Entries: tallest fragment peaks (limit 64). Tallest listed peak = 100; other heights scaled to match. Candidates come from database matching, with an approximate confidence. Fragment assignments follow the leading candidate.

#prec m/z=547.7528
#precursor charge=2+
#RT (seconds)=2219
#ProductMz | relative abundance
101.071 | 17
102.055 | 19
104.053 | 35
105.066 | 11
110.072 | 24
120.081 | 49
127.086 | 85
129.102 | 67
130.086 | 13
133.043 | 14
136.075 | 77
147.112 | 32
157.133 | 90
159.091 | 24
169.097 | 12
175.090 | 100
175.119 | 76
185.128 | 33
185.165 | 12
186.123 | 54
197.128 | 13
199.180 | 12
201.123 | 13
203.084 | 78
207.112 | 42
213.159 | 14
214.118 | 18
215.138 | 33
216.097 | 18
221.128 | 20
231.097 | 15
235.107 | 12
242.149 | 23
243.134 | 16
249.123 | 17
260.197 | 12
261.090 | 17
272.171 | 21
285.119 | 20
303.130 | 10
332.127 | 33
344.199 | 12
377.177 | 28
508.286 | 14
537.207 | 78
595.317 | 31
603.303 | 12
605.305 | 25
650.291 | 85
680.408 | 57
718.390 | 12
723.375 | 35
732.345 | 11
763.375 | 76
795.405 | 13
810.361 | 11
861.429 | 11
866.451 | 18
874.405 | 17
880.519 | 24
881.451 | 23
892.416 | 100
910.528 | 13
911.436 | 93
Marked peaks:
- y7, 892.416
- a2, 175.090
- y5, 650.291
- y4, 537.207
- b2, 203.084
- y1, 175.119
- y6, 763.375
- imm. M, 104.053
- b3, 332.127
- y3, 377.177
- imm. E, 102.055
- y7-H2O, 874.405
- imm. C(cam), 133.043
Hits:
#1 AMELLC[+57.0215]SDR [secure]
PTMs: carbamidomethylation on C6 | Elemental formula: C43H75N13O16S2 | Matched intensity: 35% | Bond coverage: 6 of 8 | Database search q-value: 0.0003 | From protein: Trifunctional purine biosynthetic protein adenosine-3 (LOC116296447, A0A6P8HY73) | Neutral mass: 1093.491 Da | Residues whose order the peaks leave open: A1-M2, S7-D8

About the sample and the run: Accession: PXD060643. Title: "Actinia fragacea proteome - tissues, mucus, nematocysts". The biological material was derived from Actinia fragacea. Conditions of this sample: material: nematocysts; extract: SDT buffer protein extract, trypsin digest. The protease here was trypsin. Which instrument? Q Exactive HF.